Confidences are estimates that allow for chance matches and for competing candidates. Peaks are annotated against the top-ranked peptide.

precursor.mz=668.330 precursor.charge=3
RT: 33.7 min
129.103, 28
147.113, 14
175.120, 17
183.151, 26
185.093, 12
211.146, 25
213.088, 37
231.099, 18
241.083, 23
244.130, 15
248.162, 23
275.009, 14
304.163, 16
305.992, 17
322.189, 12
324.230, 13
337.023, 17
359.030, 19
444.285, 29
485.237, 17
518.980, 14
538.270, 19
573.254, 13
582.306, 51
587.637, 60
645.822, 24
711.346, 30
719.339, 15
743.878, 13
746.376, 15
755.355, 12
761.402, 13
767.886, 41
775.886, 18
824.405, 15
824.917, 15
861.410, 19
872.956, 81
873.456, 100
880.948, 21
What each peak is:
m/z 175.120: y1
m/z 304.163: y2
m/z 746.376: y6
m/z 861.410: y7
m/z 645.822: y11 2+
m/z 711.346: y12 2+
m/z 767.886: y13 2+
m/z 872.956: y15 2+
m/z 582.306: y15 3+
m/z 241.083: b2-H2O
m/z 231.099: a2
m/z 324.230: PLL internal
m/z 873.456: y15 2+ isotope
Candidate peptides:
#1 [Acetyl]-SEPLLMSDKVDANKEER | 0.90
Intensity explained: 46%
Bonds covered: 8 of 16
Source protein: Protocadherin gamma-A5 (PCDHGA5, Q9Y5G8)
Protein positions: 788-804
Species: Homo sapiens
Neutral mass: 2001.968 Da
Residues the ladder does not order: S1-E2, P3-L4, S7-V10, A12-E15

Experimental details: The sample under study is from Homo sapiens. Proteins were cut into peptides with trypsin. Which fragmentation method? HCD.